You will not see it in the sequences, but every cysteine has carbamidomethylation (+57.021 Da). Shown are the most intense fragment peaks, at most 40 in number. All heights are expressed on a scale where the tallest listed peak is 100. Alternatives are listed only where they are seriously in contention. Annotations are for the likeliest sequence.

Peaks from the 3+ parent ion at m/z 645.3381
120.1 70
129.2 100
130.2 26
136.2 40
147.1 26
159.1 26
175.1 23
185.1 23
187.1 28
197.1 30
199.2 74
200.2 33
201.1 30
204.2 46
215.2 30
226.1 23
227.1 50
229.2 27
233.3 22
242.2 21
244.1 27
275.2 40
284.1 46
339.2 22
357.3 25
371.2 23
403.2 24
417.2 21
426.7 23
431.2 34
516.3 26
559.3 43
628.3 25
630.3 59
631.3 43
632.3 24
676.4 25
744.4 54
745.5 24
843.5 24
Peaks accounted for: {"y1": 147.1, "b2": 215.2, "b6": 559.3, "b7": 630.3, "y1-H2O": 129.2, "y2-H2O": 242.2, "b2-H2O": 197.1, "a2 or y3^2+": 187.1}
Suggested sequence: ITDAASAAALM[Oxidation]TEMPAIIK
Confidence in the match: 50%
Alternatives: ITDAASAAALMTEM[Oxidation]PAIIK, 40%
The doubt is over which residue is modified.
Protein: Protein YffB (yffB, P24178); Protein positions: 73-91; Organism: Escherichia coli

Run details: The analysed material came from Escherichia coli. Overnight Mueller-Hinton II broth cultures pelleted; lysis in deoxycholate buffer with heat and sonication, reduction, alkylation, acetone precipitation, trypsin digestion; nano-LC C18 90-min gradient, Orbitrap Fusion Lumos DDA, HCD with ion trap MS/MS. Conditions of this sample: material: cell pellet; medium: Mueller-Hinton II broth; time: overnight culture. Protein cleavage by trypsin. Setup: Orbitrap Fusion Lumos, HCD. Fragment masses are of low resolution, good to about 0.5 m/z.